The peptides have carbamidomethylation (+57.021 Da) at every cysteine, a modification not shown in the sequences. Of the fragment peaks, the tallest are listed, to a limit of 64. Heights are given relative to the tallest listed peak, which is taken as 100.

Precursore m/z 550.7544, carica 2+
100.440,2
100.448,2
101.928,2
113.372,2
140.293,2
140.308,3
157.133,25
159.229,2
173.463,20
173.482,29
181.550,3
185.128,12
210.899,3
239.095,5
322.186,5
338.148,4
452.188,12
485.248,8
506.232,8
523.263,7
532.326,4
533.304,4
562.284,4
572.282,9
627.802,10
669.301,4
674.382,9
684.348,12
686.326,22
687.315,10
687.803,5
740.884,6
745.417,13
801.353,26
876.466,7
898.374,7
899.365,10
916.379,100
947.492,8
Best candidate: ALDDNSYFR
Estimated confidence: 99%
Mods: none | Mass error: +0.7 ppm | Share of listed intensity explained: 53% | Cleavages seen: 6 of 8 | Organism: Schizosaccharomyces japonicus | Measured neutral mass: 1099.494 Da
Fragment assignments: 322.186 [y2], 485.248 [y3], 572.282 [y4], 686.326 [y5], 801.353 [y6], 916.379 [y7], 185.128 [b2], 669.301 [y5-NH3], 898.374 [y7-H2O], 506.232 [y8-H2O++], 157.133 [a2]

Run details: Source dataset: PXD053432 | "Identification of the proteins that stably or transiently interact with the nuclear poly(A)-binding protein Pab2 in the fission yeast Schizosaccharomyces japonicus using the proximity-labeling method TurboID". Biological source: Schizosaccharomyces japonicus. Experimental condition: material: vegetative cells; genotype: Pab2-TurboID fusion; treatment: bait: Pab2-TurboID proximity labeling; extract: streptavidin enrichment of biotinylated proteins. Protease for the digest: trypsin. Acquired on Orbitrap Fusion with HCD.